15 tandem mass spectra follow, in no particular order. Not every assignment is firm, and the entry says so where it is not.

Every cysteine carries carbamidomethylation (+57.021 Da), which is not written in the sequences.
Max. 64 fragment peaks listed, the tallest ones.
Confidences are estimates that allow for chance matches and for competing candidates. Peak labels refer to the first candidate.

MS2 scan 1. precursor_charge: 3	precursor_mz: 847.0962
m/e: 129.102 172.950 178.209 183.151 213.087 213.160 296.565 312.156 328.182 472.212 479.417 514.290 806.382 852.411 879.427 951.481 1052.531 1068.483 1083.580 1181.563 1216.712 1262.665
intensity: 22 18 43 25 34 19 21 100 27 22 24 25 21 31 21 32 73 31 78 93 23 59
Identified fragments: 852.411 y8; 951.481 y9; 1052.531 y10; 1262.665 y12; 213.160 b2; 129.102 y1-H2O
Candidate peptides: {"VLDM(+15.99)IENAYPNPLTVDDFVTAGK at M+1": "75%", "VLDMIENAYP(+15.99)NPLTVDDFVTAGK at M+1": "5%"}

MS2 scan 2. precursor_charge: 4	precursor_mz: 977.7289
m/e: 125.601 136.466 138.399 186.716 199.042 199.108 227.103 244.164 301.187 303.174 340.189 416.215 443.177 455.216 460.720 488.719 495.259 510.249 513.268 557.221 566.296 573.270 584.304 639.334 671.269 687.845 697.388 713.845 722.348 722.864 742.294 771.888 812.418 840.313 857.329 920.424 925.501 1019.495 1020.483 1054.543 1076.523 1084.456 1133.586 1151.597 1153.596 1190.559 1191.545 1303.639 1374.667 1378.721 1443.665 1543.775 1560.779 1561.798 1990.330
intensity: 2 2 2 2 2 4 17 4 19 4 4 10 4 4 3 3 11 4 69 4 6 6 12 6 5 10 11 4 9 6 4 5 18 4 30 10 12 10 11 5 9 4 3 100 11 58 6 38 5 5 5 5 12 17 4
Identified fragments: 244.164 y2; 301.187 y3; 416.215 y4; 513.268 y5; 584.304 y6; 697.388 y7; 812.418 y8; 925.501 y9; 1054.543 y10; 1151.597 y11; 1378.721 y14; 920.424 b8; 460.720 b8++; 1019.495 b9; 510.249 b9++; 1076.523 b10; 1190.559 b11; 1303.639 b12; 1374.667 b13; 687.845 b13++; 1560.779 b15; 1133.586 y11-H2O; 722.348 b14-H2O++; 771.888 b15-H2O++; 199.108 int(PT); 227.103 int(PE); 340.189 int(LPE); 443.177 int(PTED); 455.216 int(PEID); 557.221 int(PTEDN); 639.334 int(PEIDLA); 671.269 int(PTEDNN)
Candidate peptides: {"TIHSHDTQVGNIASVPTEDNNADLGGLPEIDLAPN(+0.98)GPK": "90%"}
Monoisotopic mass: 3906.8872 Da | Species: Trichoplusia ni

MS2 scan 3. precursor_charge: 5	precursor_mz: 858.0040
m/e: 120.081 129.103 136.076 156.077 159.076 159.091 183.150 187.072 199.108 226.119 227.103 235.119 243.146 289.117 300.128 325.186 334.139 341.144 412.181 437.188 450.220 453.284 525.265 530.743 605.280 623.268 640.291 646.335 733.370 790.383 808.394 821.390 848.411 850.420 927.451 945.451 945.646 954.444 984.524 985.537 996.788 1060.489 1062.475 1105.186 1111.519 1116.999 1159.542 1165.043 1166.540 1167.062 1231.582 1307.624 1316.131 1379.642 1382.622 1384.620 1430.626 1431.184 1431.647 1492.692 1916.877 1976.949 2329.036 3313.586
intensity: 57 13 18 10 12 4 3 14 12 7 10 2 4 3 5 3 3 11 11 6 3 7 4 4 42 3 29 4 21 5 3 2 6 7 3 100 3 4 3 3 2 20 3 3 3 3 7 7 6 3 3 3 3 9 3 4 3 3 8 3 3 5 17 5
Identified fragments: 156.077 y1; 300.128 y3; 437.188 y4; 605.280 y6; 733.370 y7; 848.411 y8; 945.451 y9; 1060.489 y10; 530.743 y10++; 1159.542 y11; 1379.642 y13; 1492.692 y14; 2329.036 y21; 1165.043 y21++; 1430.626 y25++; 996.788 y26+++; 187.072 b2; 334.139 b3; 927.451 y9-H2O; 1166.540 b11-NH3; 159.076 a2; 199.108 int(PT); 227.103 int(PE); 235.119 int(PH); 243.146 int(NK); 325.186 int(PIN); 341.144 int(PEN); 412.181 int(PENA); 453.284 int(PINK); 525.265 int(PENAL); 640.291 int(PENALD); 120.081 imm F; 136.076 imm Y; 159.091 imm W
Candidate peptides: {"DAFPENALDPINKPTFWPHTEDEQLGYVDPDKPAHSGH at M+1": "75%", "DAFPEN(+0.98)ALDPINKPTFWPHTEDEQLGYVDPDKPAHSGH": "10%", "DAFPENALDPIN(+0.98)KPTFWPHTEDEQLGYVDPDKPAHSGH": "5%"}
Species: Trichoplusia ni

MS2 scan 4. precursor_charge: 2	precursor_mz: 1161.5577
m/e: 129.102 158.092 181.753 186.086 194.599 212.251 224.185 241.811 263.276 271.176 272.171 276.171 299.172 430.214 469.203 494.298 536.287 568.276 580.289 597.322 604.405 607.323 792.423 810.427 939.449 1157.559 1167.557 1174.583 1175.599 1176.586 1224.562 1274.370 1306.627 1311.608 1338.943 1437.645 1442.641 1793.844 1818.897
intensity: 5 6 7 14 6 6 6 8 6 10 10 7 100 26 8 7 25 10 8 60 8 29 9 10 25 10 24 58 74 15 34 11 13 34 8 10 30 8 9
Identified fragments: 536.287 y4; 607.323 y5; 1174.583 y10; 186.086 b2; 299.172 b3; 430.214 b4; 129.102 y1-H2O; 276.171 y2-H2O; 1157.559 y10-NH3; 158.092 a2; 271.176 a3; 469.203 int(PNEQ); 568.276 int(PNEQV)
Candidate peptides: {"NALMVLNEMMPNEQVANQFK at M+1": "85%"}
Monoisotopic mass: 2320.1014 Da | Species: Trichoplusia ni

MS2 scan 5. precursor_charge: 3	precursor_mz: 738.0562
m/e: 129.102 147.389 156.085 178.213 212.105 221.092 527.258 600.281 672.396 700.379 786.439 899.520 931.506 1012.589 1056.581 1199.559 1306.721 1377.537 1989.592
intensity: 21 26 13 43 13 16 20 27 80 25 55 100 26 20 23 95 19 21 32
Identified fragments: 672.396 y6; 786.439 y7; 899.520 y8; 1199.559 b11; 600.281 b11++; 129.102 y1-H2O; 212.105 int(NP)
Candidate peptides: {"VKIDNGEAENEILNPSEVLK at M+1": "60%"}

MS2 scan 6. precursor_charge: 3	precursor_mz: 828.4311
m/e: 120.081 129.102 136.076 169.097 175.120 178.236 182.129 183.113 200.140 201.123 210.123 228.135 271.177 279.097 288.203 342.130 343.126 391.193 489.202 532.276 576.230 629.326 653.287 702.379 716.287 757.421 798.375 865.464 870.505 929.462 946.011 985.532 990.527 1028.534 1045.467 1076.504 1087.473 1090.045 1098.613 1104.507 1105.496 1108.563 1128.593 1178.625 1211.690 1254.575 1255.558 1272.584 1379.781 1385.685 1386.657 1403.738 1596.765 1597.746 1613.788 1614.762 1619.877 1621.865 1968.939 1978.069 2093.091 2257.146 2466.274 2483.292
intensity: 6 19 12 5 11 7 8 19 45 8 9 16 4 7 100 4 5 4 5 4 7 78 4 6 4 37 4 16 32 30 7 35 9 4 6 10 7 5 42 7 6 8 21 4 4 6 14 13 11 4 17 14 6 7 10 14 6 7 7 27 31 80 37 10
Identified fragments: no assignments
Candidate peptides: no confident match

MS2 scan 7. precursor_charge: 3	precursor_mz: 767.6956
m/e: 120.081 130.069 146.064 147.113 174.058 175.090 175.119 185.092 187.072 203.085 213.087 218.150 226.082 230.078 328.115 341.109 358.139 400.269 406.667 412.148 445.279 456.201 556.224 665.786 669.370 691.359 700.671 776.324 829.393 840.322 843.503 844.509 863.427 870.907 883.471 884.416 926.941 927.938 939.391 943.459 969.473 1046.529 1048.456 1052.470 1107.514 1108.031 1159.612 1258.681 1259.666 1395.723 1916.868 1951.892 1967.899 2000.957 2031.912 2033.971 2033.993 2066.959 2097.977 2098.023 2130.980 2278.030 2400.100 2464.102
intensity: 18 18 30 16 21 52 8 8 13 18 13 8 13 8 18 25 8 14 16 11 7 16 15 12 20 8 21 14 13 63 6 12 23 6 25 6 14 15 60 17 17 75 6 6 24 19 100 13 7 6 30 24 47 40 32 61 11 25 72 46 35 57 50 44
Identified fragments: 147.113 y1; 218.150 y2; 445.279 y4; 669.370 y6; 883.471 y8; 1046.529 y9; 1159.612 y10; 1258.681 y11; 943.459 y16++; 2000.957 y17; 2097.977 y18; 203.085 b2; 2033.993 y18-CH4SO; 175.090 a2; 328.115 int(PDD); 556.224 int(PDDLD)
Candidate peptides: {"MAPDDLDM(+15.99)HVIYDVSHNIAK at M+1": "98%"}
Monoisotopic mass: 2299.0613 Da

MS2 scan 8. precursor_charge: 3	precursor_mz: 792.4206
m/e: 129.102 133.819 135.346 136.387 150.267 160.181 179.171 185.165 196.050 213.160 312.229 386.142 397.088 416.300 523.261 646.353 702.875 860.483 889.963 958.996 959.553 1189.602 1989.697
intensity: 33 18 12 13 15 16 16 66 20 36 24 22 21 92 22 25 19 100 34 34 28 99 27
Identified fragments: 416.300 y3; 646.353 y5; 860.483 y7; 959.553 y8; 1189.602 y10; 702.875 y12++; 889.963 y16++; 213.160 b2; 312.229 b3; 129.102 y1-H2O; 185.165 a2
Candidate peptides: {"VLVM(+15.99)HGGLFSKDDVTLDDIRK at M+1": "85%"}
Monoisotopic mass: 2373.2362 Da

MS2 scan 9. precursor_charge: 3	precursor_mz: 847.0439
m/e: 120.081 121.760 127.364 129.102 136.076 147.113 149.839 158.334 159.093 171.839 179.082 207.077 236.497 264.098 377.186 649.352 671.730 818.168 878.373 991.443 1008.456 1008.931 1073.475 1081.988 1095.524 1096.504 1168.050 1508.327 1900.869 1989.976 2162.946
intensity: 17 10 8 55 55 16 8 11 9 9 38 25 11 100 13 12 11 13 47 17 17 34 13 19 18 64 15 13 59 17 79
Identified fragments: 147.113 y1; 649.352 y6; 1095.524 y10; 1900.869 y16; 1008.456 y17++; 2162.946 y18; 1081.988 y18++; 207.077 b1; 264.098 b2; 377.186 b3; 129.102 y1-H2O; 1073.475 y18-NH3++; 179.082 a1; 120.081 imm F; 136.076 imm Y
Candidate peptides: {"(+43.01)-YGLFDFEYTHQCQGTSEASKK": "40%"}

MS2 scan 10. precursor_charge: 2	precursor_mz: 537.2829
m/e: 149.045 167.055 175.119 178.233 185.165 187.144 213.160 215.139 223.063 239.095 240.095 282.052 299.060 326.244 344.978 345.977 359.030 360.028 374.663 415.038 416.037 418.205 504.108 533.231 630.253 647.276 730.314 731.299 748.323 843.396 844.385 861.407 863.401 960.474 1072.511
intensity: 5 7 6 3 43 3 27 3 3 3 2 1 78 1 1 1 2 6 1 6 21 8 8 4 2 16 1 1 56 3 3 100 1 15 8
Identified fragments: 175.119 y1; 418.205 y3; 533.231 y4; 647.276 y5; 748.323 y6; 374.663 y6++; 861.407 y7; 960.474 y8; 213.160 b2; 326.244 b3; 630.253 y5-NH3; 730.314 y6-H2O; 731.299 y6-NH3; 843.396 y7-H2O; 844.385 y7-NH3; 185.165 a2; 187.144 int(IT-CO); 215.139 int(IT)
Candidate peptides: {"IVITNDQN(+0.98)R": "90%", "IVITNDQ(+0.98)NR": "5%"}
Monoisotopic mass: 1072.5513 Da

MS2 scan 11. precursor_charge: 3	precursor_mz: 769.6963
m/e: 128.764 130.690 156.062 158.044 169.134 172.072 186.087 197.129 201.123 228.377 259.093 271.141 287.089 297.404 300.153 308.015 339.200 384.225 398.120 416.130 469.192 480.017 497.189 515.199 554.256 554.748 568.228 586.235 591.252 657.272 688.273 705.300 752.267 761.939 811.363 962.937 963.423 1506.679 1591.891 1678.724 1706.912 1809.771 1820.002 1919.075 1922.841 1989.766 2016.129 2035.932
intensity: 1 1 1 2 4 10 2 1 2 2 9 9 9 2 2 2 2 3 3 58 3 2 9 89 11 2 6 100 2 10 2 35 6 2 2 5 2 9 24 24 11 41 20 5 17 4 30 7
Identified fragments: 554.256 y10++; 1506.679 y14; 811.363 y15++; 1678.724 y16; 1809.771 y17; 1922.841 y18; 2035.932 y19; 172.072 b2; 271.141 b3; 384.225 b4
Candidate peptides: {"GNVLLMGDNIGDAGMAEGMERR at M+1": "90%"}
Monoisotopic mass: 2305.0613 Da | Species: Trichoplusia ni

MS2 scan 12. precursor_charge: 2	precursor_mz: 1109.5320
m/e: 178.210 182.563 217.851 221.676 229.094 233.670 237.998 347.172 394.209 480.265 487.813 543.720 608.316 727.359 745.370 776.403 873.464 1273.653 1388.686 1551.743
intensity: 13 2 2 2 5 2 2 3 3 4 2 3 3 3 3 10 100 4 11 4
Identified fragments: 480.265 y3; 608.316 y4; 776.403 y6; 873.464 y7; 1273.653 y11; 1388.686 y12; 1551.743 y13; 229.094 b3; 394.209 int(PPAQ); 727.359 int(PPAQWF)
Candidate peptides: {"GGNLGGPGGYN(+0.98)GETLPPAQWFK": "90%"}
Monoisotopic mass: 2217.0491 Da | Species: Trichoplusia ni

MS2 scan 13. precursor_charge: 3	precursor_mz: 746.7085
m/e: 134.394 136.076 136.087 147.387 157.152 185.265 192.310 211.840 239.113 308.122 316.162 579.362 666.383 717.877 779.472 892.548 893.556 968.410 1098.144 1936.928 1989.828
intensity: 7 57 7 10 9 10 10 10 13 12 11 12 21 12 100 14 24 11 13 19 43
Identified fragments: 666.383 y6; 779.472 y7; 892.548 y8; 239.113 b2; 968.410 b9; 308.122 int(SGY); 136.076 imm Y
Candidate peptides: {"THPEVTMN(+0.98)GASGYLLSGYVLK": "90%"}
Monoisotopic mass: 2237.1038 Da | Species: Trichoplusia ni

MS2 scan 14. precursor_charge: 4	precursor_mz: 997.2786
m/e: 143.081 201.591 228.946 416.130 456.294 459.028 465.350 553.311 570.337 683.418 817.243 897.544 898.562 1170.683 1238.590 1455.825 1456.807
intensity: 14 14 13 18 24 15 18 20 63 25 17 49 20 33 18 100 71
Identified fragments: 456.294 y4; 570.337 y5; 683.418 y6; 897.544 y8; 1170.683 y11; 1455.825 y14; 143.081 b2; 553.311 y5-NH3
Candidate peptides: {"AATGIVDTKPSALVN(+0.98)GLTSTSTQTSQPSTSSVTLLNPALR": "55%"}

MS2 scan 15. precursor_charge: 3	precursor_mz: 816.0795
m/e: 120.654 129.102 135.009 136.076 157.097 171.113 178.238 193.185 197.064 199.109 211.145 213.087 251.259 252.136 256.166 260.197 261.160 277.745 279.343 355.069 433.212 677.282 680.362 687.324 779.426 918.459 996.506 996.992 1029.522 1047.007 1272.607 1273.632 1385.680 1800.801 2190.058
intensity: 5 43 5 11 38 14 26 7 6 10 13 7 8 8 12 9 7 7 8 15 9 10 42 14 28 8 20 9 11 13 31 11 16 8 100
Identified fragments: 260.197 y2; 680.362 y5; 779.426 y6; 1029.522 y8; 1272.607 y10; 1385.680 y11; 1047.007 y17++; 2190.058 y18; 157.097 b2; 256.166 b3; 129.102 a2; 171.113 int(PT-CO); 199.109 int(PT); 677.282 int(PTAYED); 136.076 imm Y
Candidate peptides: {"GVVPTAYEDKLENSYVYQELK at M+1": "90%"}
Monoisotopic mass: 2444.2111 Da | Species: Trichoplusia ni

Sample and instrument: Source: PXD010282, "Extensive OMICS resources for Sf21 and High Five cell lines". Species listed for the study: Spodoptera frugiperda and Trichoplusia ni. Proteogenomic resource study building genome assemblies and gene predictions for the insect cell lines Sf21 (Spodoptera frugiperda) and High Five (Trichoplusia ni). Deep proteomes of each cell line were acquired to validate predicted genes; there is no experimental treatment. Proteins were digested with trypsin. Fragments with a clear isotope pattern were recalculated as singly charged ions.